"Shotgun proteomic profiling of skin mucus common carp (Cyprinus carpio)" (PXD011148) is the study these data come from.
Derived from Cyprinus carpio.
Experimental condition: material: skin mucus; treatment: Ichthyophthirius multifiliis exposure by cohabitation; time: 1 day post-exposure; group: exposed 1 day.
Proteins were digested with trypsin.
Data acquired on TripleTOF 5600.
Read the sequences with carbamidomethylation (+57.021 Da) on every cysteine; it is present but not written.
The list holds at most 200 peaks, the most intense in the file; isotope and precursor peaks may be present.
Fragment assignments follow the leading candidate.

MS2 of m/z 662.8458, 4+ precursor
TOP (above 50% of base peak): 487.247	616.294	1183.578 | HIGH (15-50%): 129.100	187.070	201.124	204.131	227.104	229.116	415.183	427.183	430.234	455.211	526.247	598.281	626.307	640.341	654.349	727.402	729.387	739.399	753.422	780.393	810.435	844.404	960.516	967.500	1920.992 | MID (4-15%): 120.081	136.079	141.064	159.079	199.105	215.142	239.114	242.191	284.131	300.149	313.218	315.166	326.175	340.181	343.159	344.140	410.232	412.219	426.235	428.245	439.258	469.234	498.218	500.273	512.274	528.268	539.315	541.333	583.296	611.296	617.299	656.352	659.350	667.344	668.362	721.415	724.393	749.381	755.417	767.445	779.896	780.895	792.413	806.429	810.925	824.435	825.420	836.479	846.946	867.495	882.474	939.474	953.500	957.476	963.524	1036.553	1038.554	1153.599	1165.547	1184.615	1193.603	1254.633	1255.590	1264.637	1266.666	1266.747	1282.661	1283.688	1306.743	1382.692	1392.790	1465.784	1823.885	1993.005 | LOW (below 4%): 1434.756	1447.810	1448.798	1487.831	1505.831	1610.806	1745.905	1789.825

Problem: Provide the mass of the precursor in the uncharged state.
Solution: Neutral mass = 4 × (m/z − 1.00728) = 2647.354 Da.

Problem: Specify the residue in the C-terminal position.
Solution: Lysine [K].

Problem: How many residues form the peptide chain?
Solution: 25 residues.

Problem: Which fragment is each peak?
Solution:
- 204.131: y2 +GK
- 430.234: y4 +PE
- 487.247: y5 +G
- 616.294: y6 +E
- 729.387: y7 +I
- 844.404: y8 +D
- 957.476: y9 +I
- 1183.578: y11 +PE
- 1254.633: y12 +A
- 1382.692: y13 +K
- 1610.806: y15 +DI
- 1993.005: y19
- 187.070: b2 +AD
- 300.149: b3 +I
- 415.183: b4 +D
- 528.268: b5 +I
- 656.352: b6 +K
- 727.402: b7 +A
- 824.435: b8 +P
- 939.474: b9 +D
- 1038.554: b10 +V
- 1266.666: b12 +DI
- 1465.784: b14 +KA
- 960.516: b18(2+)
- 129.100: y1-18
- 315.166: y3-18
- 412.219: y4-18
- 469.234: y5-18
- 598.281: y6-18
- 583.296: y11-18(2+)
- 739.399: y14-18(2+)
- 846.946: y16-17(2+)
- 806.429: b8-18
- 724.393: b14-18(2+)
- 159.079: a2
- 500.273: a5
- 201.124: internal DI-28
- 227.104: internal PE
- 229.116: internal DI
- 426.235: internal KAPE
- 427.183: internal PDVD
- 455.211: internal PEID
- 668.362: internal PDVDIK
- 617.299: y6 M+1

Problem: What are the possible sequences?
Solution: {"ADIDIKAPDVDIKAPEIDIEGPEGK": "very strong"}

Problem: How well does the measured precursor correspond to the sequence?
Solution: Compared with the calculated m/z (662.8471), the error amounts to -1.9 ppm.

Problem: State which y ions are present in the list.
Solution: y2, y4, y5, y6, y7, y8, y9, y11, y12, y13, y15 and y19.